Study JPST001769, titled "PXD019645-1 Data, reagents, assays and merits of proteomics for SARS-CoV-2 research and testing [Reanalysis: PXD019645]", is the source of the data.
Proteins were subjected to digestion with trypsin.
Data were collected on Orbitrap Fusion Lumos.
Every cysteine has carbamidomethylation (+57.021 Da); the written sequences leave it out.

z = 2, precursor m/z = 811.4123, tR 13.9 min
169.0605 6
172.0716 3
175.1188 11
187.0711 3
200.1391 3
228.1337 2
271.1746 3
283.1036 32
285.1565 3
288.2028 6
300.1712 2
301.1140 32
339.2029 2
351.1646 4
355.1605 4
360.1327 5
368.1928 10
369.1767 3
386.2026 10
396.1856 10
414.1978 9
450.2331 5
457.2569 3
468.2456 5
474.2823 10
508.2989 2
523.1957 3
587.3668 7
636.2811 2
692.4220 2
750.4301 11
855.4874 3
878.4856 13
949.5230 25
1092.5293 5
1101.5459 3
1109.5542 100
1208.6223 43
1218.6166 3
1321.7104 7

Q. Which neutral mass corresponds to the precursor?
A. 1620.810 Da, obtained as 2 × (m/z − 1.00728).

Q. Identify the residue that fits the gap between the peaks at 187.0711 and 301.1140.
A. The spacing of 114.0429 matches asparagine (N), whose residue mass is 114.0429.

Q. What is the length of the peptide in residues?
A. The peptide is 13 residues long.

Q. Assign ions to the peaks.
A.
ion	m/z
y(1)	175.1188
y(2)	288.2028
y(3)	474.2823
y(4)	587.3668
y(5)	750.4301
y(6)	878.4856
y(7)	949.5230
y(8)	1109.5542
y(9)	1208.6223
y(10)	1321.7104
b(2)	187.0711
b(3)	301.1140
b(4)	414.1978
y(2)-NH3	271.1746
y(3)-NH3	457.2569
y(8)-NH3	1092.5293
b(2)-H2O	169.0605
b(3)-H2O	283.1036
b(4)-H2O	396.1856
a(4)	386.2026
internal GN	172.0716
internal NL-CO	200.1391
internal NL	228.1337
internal GNL	285.1565
internal LW	300.1712
internal CAQ	360.1327
internal CAQY	523.1957

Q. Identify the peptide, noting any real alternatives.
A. EGNLVCAQYLWLR (confident)

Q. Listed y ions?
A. y1, y2, y3, y4, y5, y6, y7, y8, y9 and y10.